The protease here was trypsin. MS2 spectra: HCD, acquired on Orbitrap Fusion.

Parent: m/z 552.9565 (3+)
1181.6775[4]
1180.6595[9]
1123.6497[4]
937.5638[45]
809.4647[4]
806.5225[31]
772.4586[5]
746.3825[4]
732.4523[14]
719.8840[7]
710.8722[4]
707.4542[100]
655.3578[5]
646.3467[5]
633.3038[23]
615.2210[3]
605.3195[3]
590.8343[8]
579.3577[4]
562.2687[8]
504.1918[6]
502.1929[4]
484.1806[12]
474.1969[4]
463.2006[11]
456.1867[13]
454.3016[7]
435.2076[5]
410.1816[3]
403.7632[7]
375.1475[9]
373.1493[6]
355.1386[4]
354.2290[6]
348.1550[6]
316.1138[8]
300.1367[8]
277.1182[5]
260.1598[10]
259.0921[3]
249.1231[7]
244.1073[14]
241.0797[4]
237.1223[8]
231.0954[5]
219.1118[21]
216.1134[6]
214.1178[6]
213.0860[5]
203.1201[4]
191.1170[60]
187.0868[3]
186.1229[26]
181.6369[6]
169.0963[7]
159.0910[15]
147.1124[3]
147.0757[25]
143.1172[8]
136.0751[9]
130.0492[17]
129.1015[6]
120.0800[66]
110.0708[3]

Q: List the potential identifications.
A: AFEEGWMVPRPPLK
Confidence: 99%

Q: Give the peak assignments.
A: F immonium at 120.0800, y1-H2O at 129.1015, y1 at 147.1124, W immonium at 159.0910, a2 at 191.1170, internal GW-CO at 216.1134, b2 at 219.1118, internal EE-CO at 231.0954, internal EE-H2O at 241.0797, internal GW at 244.1073, internal FE-CO at 249.1231, internal EE at 259.0921, internal FE at 277.1182, internal EEG at 316.1138, b3 at 348.1550, y6++ at 354.2290, internal EGW-H2O at 355.1386, internal EGW at 373.1493, internal GWM at 375.1475, y7++ at 403.7632, y4 at 454.3016, internal EEGW at 502.1929, internal EGWM at 504.1918, y10++ at 590.8343, y11-H2O++ at 646.3467, y11++ at 655.3578, y6 at 707.4542, y12-H2O++ at 710.8722, y12++ at 719.8840, y7 at 806.5225, y8 at 937.5638, y9 at 1123.6497, y10 at 1180.6595

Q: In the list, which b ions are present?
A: b2 and b3.

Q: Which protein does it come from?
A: Glutamate synthase 1 [NADH], chloroplastic (GLT1, Q9LV03), residues 1829 to 1842; the same sequence is also encoded elsewhere (other genes: 3).